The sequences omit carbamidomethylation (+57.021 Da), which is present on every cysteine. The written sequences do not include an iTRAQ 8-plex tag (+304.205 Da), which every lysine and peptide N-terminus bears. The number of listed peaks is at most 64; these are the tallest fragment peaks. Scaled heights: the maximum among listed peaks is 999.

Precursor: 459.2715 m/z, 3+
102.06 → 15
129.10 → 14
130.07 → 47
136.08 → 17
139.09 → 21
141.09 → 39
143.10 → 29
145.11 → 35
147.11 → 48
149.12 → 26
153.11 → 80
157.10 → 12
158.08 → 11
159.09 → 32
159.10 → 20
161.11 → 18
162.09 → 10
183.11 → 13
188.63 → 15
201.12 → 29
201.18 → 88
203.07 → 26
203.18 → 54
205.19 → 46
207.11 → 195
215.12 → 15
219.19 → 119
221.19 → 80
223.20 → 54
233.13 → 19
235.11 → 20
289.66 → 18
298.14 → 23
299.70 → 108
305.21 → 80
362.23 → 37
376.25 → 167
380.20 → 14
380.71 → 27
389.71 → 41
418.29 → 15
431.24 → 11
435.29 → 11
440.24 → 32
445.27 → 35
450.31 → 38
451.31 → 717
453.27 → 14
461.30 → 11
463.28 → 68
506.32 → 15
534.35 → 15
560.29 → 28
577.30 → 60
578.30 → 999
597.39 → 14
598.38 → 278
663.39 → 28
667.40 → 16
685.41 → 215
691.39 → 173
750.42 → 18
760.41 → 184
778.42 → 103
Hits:
#1 ASDLSFK [0.99]
Calculated monoisotopic mass: 1374.7968 Da
Matched intensity: 72%
Backbone bonds with an ion: 6 of 6
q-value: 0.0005
Protein match: Cytochrome b-c1 complex subunit 7 (PHATRDRAFT_46133, B7G063)
Order not fixed by the main ion series: none
Explained peaks:
  578.30 b3
  451.31 y1
  598.38 y2
  685.41 y3
  207.11 int(SF-CO)
  760.41 b5-H2O
  691.39 b4
  376.25 b1
  299.70 y2^2
  778.42 b5
  305.21 tag ion
  463.28 b2
  445.27 b2-H2O
  201.12 int(LS)
  663.39 a4
  560.29 b3-H2O
  203.07 int(SD)
  235.11 int(SF)
  750.42 a5
  667.40 y3-H2O
  183.11 int(LS-H2O)
  435.29 a2

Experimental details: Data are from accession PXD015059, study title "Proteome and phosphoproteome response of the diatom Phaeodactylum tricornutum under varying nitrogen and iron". The specimen is from Phaeodactylum tricornutum. Sample details: material: cells. Peptides were generated by digestion with trypsin. MS used: LTQ Orbitrap Velos.